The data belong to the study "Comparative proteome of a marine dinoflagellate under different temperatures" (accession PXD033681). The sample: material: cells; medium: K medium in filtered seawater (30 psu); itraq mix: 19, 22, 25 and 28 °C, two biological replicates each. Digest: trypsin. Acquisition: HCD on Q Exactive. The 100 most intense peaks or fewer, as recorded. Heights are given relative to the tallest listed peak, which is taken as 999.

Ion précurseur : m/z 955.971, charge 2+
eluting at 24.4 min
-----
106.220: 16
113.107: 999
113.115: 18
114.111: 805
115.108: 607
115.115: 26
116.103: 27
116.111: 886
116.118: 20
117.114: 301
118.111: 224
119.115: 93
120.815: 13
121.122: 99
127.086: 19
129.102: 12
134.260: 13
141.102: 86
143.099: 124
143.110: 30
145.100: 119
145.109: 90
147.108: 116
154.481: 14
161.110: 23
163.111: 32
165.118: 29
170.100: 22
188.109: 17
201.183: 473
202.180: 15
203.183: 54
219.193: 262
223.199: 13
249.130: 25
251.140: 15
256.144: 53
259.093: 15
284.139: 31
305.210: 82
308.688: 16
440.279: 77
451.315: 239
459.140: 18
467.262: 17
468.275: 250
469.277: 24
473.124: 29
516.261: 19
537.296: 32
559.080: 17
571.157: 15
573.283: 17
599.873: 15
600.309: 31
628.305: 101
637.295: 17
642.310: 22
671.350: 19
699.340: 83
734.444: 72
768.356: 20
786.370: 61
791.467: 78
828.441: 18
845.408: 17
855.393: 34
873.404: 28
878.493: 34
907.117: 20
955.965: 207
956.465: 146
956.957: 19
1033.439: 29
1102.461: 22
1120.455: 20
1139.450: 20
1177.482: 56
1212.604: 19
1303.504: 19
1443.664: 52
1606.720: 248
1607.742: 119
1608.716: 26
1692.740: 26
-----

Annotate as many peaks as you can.
113.107 tag reporter, 113.115 tag reporter, 114.111 tag reporter, 115.108 tag reporter, 115.115 tag reporter, 116.103 tag reporter, 116.111 tag reporter, 116.118 tag reporter, 117.114 tag reporter, 118.111 tag reporter, 119.115 tag reporter, 121.122 tag reporter, 305.210 whole tag, 440.279 a1, 451.315 y1, 468.275 b1, 469.277 b1 isotope, 600.309 a2, 628.305 b2, 642.310 y9 2+, 671.350 a3, 699.340 b3, 734.444 y3, 768.356 b4-H2O, 786.370 b4, 791.467 y4, 845.408 a5, 855.393 b5-H2O, 873.404 b5, 878.493 y5, 955.965 parent 2+, 956.465 parent 2+ isotope, 1033.439 b6, 1102.461 b7-H2O, 1120.455 b7, 1177.482 b8, 1212.604 y8, 1443.664 y10

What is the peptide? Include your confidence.
[+304.2054]-YC[+57.0215]ASSC[+57.0215]SGPWK[+304.2054]
Probability: 0.99

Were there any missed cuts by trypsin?
Missed cleavages: none.

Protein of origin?
CSD domain-containing protein (PCOR1329_LOCUS3371, A0ABN9PK21, Prorocentrum cordatum), residues 61 to 71; the same sequence is also encoded elsewhere (other genes: 1).

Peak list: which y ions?
y1, y3, y4, y5, y8, y9 and y10.

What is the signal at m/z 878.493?
The peak at m/z 878.493 is y5: the last 5 residues (SGPWK), charge 1+.